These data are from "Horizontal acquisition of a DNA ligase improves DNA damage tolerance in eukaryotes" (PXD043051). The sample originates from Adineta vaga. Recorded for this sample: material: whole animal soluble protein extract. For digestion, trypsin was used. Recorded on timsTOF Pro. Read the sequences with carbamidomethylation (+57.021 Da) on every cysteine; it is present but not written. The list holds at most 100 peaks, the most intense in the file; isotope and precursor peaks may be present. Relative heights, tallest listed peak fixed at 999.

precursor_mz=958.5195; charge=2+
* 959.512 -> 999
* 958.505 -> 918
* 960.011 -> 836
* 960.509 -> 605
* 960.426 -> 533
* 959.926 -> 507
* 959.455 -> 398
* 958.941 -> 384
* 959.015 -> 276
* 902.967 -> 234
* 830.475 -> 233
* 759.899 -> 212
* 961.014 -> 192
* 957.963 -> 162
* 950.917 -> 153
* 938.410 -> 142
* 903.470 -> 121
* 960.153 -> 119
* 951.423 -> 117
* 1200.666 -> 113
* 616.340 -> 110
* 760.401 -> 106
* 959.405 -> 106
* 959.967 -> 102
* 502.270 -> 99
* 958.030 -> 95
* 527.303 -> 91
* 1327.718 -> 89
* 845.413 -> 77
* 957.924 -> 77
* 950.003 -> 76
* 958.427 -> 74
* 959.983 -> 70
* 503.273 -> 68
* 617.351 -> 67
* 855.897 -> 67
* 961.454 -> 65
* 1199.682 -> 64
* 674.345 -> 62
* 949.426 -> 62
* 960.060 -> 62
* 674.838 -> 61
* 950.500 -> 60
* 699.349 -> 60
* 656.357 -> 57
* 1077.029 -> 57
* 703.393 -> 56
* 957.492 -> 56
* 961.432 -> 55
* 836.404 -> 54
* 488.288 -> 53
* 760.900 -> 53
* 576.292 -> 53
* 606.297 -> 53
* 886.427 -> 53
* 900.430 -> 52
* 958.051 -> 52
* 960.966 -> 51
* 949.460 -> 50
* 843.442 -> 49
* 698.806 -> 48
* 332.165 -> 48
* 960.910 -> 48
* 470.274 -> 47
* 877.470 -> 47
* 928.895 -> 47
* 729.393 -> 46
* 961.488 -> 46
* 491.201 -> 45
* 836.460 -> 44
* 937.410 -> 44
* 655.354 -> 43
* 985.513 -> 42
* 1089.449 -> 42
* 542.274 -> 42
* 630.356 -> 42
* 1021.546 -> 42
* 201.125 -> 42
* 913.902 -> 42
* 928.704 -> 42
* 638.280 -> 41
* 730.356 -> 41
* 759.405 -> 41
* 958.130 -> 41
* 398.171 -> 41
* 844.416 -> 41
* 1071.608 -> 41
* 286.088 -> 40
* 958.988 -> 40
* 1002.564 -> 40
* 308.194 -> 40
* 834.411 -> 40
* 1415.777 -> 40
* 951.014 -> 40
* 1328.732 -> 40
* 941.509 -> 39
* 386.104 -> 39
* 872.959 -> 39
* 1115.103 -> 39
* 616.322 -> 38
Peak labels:
* 488.288 = y4
* 616.340 = y5
* 830.475 = y7
* 1071.608 = y9
* 1199.682 = y10
* 1327.718 = y11
* 836.460 = y15(2+)
* 332.165 = b3
* 502.270 = b5
* 845.413 = b8
* 470.274 = y4-H2O
* 941.509 = y8-NH3
* 527.303 = y9-H2O(2+)
* 655.354 = y11-H2O(2+)
* 699.349 = b7-H2O
* 950.003 = precursor-NH3(2+)
* 503.273 = b5 M+1
* 950.500 = precursor-NH3(2+) M+1
* 1328.732 = y11 M+1
Best candidate: MLSAVSQQIQTIQEALR - 99%
Modifications: none
Calculated monoisotopic mass: 1915.0197 Da
Error: +2.5 ppm
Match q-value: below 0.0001
Neutral mass: 1915.024 Da